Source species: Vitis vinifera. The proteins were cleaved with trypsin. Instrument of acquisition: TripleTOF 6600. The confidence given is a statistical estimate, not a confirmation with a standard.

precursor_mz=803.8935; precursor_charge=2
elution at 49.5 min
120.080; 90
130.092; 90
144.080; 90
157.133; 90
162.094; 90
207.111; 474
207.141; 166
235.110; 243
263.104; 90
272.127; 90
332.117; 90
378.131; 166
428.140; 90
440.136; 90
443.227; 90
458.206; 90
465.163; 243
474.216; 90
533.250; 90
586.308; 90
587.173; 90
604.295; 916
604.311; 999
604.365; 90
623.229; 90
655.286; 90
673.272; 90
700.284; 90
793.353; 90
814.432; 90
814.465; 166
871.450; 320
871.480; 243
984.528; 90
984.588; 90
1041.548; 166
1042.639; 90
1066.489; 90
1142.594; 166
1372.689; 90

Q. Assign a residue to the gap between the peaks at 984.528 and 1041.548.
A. The match is glycine (G): gap 57.020, residue mass 57.021.

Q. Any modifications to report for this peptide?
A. None.

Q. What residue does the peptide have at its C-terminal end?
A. Lysine (K)

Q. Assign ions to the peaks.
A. y5 (604.311); y7 +PI (814.432); y8 +G (871.480); y9 +L (984.528); y10 +G (1041.548); y11 +T (1142.594); y13 +DD (1372.689); b2 +SF (235.110); b4 +DD (465.163); b6 +TG (623.229); b8 +LG (793.353); y5-18 (586.308); b3-18 (332.117); a2 (207.111); internal FD (263.104); internal PSS (272.127); internal FDD (378.131); internal PSSW (458.206); imm. F (120.080)

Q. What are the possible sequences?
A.
  SFDDTGLGPIPSSWK [99%]